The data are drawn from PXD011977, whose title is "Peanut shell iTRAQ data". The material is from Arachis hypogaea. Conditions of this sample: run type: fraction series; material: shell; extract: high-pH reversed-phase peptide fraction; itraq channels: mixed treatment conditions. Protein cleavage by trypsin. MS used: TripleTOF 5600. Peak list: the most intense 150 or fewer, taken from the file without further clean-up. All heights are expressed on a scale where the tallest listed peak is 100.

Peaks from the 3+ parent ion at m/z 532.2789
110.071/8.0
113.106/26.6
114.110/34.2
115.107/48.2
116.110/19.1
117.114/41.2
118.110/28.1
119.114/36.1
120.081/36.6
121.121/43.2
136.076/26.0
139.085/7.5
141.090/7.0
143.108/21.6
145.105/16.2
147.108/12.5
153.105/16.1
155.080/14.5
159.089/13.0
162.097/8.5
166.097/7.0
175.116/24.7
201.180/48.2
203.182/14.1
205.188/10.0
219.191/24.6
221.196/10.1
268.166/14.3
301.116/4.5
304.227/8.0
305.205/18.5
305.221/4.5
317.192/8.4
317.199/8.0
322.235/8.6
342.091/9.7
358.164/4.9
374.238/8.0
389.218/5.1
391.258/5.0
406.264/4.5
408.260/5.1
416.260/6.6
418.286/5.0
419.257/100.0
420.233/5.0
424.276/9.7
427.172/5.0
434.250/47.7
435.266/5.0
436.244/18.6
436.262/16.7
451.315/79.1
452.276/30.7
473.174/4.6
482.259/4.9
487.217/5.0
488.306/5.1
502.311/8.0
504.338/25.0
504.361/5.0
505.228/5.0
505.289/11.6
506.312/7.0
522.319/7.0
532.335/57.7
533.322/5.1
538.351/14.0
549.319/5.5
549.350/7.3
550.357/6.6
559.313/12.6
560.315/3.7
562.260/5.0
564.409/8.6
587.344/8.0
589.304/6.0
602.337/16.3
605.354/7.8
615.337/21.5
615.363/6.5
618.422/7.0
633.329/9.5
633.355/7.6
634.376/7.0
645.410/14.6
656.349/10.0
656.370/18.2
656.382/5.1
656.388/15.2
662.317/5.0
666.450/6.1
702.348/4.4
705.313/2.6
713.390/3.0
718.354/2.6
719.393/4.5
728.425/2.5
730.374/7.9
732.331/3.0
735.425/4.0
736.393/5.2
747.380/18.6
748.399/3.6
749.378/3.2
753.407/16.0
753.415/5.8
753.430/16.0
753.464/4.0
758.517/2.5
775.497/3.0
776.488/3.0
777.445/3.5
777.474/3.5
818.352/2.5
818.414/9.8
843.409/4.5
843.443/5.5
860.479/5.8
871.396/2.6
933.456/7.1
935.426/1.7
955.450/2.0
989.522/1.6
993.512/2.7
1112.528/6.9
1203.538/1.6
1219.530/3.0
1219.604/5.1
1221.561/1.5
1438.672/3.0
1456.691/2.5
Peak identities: y1 (175.116), y3 (317.192), y4 (416.260), y5 (602.337), y7 (818.414), b1 (436.244), b4 (777.445), b6 (993.512), a1 (408.260), Imm-W (159.089), reporter ion (113.106), reporter ion (114.110), reporter ion (115.107), reporter ion (116.110), reporter ion (117.114), reporter ion (118.110), reporter ion (119.114), reporter ion (121.121)
Candidates:
#1 (+304.21)-MILDSEWVAAR | 0.90
Theoretical neutral mass: 1593.8492 Da
Matched intensity: 24%